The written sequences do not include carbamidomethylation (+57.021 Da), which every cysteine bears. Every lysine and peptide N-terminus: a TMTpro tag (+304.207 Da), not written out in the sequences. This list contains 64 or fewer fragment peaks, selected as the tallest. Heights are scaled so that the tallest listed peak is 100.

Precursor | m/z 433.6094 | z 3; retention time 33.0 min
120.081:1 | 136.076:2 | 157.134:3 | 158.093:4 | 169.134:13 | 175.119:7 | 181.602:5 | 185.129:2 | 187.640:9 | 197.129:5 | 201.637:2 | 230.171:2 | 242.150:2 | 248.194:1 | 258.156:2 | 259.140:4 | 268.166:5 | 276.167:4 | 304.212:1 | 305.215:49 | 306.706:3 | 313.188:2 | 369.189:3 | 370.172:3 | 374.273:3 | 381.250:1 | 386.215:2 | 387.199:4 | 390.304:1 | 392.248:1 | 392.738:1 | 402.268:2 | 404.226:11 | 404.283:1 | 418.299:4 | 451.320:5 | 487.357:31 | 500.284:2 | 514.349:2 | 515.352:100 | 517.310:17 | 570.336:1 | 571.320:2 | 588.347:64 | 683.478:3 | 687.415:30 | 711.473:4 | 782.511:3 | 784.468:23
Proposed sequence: PLPVALQTR
Reliability: 99%
Competing matches: nothing close
Precursor error: +1.6 ppm
Matched intensity: 90%
Cleavages seen: 8 of 8
From protein: Polyglutamine-binding protein 1 (Pqbp1, Q91VJ5)
Protein's organism: Mus musculus
Precursor neutral mass: 1297.806 Da
Order not fixed by the main ion series: none
Interpreted peaks: 157.134 -> internal-AL-CO, 158.093 -> y1-NH3, 169.134 -> internal-PV-CO, 175.119 -> y1, 185.129 -> internal-AL, 197.129 -> internal-PV, 242.150 -> internal-LQ, 258.156 -> y2-H2O, 259.140 -> y2-NH3, 268.166 -> internal-PVA, 276.167 -> y2, 305.215 -> intact tag, 313.188 -> internal-ALQ, 374.273 -> a1, 381.250 -> internal-LPVA, 386.215 -> y3-H2O, 387.199 -> y3-NH3, 392.738 -> y7++, 402.268 -> b1, 404.226 -> y3, 487.357 -> a2, 500.284 -> y4-NH3, 515.352 -> b2, 517.310 -> y4, 570.336 -> y5-H2O, 571.320 -> y5-NH3, 588.347 -> y5, 683.478 -> a4, 687.415 -> y6, 711.473 -> b4, 782.511 -> b5, 784.468 -> y7

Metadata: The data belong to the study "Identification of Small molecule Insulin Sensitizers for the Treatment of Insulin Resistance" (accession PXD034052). The sample material stems from Mus musculus. Reduction, alkylation, SP3 cleanup, trypsin/Lys-C digestion, TMTpro-16plex labelling, pooling, basic pH reverse-phase fractionation (24 fractions, 12 analysed), stage-tip desalting, LC-MS/MS on Orbitrap Eclipse. The sample: multiplex: pooled TMTpro-16plex channels of mixed experimental conditions. The sample was digested using trypsin. Peptides were fragmented with HCD and the spectra were recorded on Orbitrap Eclipse.